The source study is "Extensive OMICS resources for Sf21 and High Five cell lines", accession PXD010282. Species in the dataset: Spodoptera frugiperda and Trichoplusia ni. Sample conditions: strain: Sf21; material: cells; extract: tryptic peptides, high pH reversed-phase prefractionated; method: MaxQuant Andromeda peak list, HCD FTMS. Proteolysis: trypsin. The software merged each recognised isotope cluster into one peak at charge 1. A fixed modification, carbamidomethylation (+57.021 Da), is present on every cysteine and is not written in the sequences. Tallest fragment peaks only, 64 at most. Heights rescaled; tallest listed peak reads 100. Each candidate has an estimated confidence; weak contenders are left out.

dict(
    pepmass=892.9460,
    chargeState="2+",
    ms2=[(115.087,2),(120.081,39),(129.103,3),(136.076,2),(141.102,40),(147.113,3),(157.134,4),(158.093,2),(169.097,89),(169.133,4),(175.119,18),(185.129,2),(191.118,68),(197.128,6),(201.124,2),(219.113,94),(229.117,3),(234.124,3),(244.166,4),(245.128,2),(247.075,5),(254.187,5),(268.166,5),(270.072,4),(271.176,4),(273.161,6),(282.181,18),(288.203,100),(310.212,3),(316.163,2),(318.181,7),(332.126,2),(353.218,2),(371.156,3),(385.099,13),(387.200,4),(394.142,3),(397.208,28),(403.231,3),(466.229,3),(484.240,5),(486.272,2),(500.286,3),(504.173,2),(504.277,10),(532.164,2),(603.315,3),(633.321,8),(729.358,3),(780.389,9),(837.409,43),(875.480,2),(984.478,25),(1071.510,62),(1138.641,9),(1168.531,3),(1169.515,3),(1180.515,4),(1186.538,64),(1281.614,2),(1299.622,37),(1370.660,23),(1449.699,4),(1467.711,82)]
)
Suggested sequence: AFVPAIDSFGFETDLR (firm)
Chemical formula: C83H121N19O25; Order not shown by the fragments: A1-F2
Peak assignments: [(120.081, "F immonium"), (141.102, "internal PA-CO"), (157.134, "internal AI-CO"), (158.093, "y1-NH3"), (169.097, "internal PA"), (169.133, "internal VP-CO"), (175.119, "y1"), (185.129, "internal AI"), (191.118, "a2"), (197.128, "internal VP"), (201.124, "internal ID-CO"), (219.113, "b2"), (229.117, "internal ID"), (268.166, "internal VPA"), (271.176, "y2-NH3"), (282.181, "internal PAI"), (288.203, "y2"), (318.181, "b3"), (397.208, "internal PAID"), (403.231, "y3"), (484.240, "internal PAIDS"), (486.272, "b5"), (504.277, "y4"), (633.321, "y5"), (780.389, "y6"), (837.409, "y7"), (984.478, "y8"), (1071.510, "y9"), (1168.531, "y10-H2O"), (1169.515, "y10-NH3"), (1186.538, "y10"), (1281.614, "b12"), (1299.622, "y11"), (1370.660, "y12"), (1449.699, "y13-H2O"), (1467.711, "y13")]